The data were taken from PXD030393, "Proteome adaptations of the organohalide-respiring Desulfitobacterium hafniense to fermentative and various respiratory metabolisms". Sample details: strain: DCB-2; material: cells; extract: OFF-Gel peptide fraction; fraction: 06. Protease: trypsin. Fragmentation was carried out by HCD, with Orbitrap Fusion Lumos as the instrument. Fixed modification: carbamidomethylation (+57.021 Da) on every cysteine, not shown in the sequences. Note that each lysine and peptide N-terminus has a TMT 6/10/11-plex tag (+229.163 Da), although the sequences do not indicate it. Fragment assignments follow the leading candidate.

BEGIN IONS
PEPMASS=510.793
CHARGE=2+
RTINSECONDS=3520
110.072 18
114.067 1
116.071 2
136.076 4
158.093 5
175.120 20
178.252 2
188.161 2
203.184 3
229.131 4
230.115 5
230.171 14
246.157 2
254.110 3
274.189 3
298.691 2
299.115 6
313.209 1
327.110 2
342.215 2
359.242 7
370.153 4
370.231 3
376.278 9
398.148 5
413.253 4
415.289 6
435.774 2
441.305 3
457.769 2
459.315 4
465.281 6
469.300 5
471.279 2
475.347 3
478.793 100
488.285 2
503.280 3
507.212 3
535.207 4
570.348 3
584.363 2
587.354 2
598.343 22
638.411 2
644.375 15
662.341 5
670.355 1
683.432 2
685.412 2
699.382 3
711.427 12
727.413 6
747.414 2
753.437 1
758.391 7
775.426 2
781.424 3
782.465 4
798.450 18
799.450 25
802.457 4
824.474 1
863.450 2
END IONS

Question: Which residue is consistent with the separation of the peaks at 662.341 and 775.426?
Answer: Subtraction gives 113.085, which matches the residue mass of leucine or isoleucine (L/I) (113.084).

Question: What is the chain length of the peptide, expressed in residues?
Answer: 7 amino acid residues.

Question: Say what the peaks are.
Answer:
* 175.12 = y1
* 246.16 = y2
* 359.24 = y3
* 488.29 = y4
* 587.35 = y5
* 644.38 = y6
* 662.34 = b4
* 775.43 = b5
* 158.09 = y1-NH3
* 229.13 = y2-NH3
* 342.22 = y3-NH3
* 370.23 = b2-CH4SO
* 469.30 = b3-CH4SO
* 598.34 = b4-CH4SO
* 711.43 = b5-CH4SO
* 782.47 = b6-CH4SO
* 478.79 = precursor-CH4SO²⁺
* 230.17 = intact tag

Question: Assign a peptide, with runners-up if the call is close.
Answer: M(+15.99)GVELAR (99%)